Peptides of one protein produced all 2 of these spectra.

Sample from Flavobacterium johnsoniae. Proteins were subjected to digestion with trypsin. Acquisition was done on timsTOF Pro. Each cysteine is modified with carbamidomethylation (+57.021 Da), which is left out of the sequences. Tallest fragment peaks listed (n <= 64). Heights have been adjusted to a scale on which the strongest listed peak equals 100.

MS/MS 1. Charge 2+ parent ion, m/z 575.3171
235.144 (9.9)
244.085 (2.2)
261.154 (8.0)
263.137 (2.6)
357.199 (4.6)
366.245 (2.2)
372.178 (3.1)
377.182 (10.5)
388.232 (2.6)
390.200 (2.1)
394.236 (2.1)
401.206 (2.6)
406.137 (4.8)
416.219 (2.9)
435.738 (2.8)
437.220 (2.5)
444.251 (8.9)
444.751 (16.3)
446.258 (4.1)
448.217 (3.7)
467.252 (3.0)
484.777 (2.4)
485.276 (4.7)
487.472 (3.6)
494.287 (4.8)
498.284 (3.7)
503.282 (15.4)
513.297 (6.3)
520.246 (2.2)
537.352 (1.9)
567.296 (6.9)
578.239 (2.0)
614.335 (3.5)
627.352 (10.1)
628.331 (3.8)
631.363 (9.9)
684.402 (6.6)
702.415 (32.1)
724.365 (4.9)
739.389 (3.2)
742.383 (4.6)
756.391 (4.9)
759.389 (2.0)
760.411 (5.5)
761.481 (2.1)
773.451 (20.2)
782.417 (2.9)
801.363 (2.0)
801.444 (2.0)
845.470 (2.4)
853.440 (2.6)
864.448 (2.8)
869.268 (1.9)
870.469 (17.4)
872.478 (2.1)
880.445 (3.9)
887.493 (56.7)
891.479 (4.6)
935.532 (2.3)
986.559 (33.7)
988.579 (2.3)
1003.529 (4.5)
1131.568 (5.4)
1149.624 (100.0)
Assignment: YVNAAKIENK
How sure: very strong
Marked peaks: a(2) = 235.144; y(2) = 261.154; b(2) = 263.137; b(3) = 377.182; y(3) = 390.200; y(8)-NH3 2+ = 435.738; y(8) 2+ = 444.251; b(4) = 448.217; y(9)-H2O 2+ = 484.777; y(4)-H2O = 485.276; y(4) = 503.282; y(6)-H2O = 684.402; y(6) = 702.415; y(7) = 773.451; y(8)-NH3 = 870.469; y(8) = 887.493; y(9) = 986.559; b(9) = 1003.529; prec = 1149.624

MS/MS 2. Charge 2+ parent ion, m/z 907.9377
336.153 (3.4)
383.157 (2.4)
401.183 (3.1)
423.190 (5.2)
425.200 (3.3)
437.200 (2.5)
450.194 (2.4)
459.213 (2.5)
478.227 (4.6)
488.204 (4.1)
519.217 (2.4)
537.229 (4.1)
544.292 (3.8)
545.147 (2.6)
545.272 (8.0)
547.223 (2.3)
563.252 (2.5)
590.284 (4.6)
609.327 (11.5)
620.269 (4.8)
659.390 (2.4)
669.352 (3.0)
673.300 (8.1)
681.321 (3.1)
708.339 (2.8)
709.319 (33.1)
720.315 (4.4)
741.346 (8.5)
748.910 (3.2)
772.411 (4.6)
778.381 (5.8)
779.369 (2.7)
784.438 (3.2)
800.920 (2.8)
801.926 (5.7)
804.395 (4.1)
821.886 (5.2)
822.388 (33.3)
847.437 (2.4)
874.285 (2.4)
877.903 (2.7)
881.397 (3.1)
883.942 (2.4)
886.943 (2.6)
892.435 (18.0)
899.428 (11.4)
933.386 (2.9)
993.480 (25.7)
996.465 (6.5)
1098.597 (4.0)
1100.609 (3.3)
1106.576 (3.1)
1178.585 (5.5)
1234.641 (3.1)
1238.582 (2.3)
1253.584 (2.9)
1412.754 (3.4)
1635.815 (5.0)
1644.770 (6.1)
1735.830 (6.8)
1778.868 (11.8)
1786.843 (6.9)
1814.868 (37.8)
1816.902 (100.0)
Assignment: TAYSTGGAITNAYTNGPR
How sure: very strong
Marked peaks: b(3) = 336.153; b(4) = 423.190; y(5) = 544.292; y(10)-NH3 2+ = 545.272; b(6)-H2O = 563.252; b(7)-H2O = 620.269; a(8) = 681.321; b(8) = 709.319; y(7) = 778.381; b(9)-H2O = 804.395; y(16) 2+ = 821.886; b(9) = 822.388; y(8) = 892.435; prec-NH3 2+ = 899.428; y(9) = 993.480; y(10) = 1106.576; y(12) = 1234.641; b(13)-H2O = 1253.584; prec = 1814.868

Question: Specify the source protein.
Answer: SusC-like TonB-dependent receptor (Fjoh_0403, A5FMY7).

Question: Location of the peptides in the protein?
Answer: YVNAAKIENK (788-797), TAYSTGGAITNAYTNGPR (979-996).

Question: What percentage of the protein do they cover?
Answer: covered=28; length=1083 residues; coverage=3%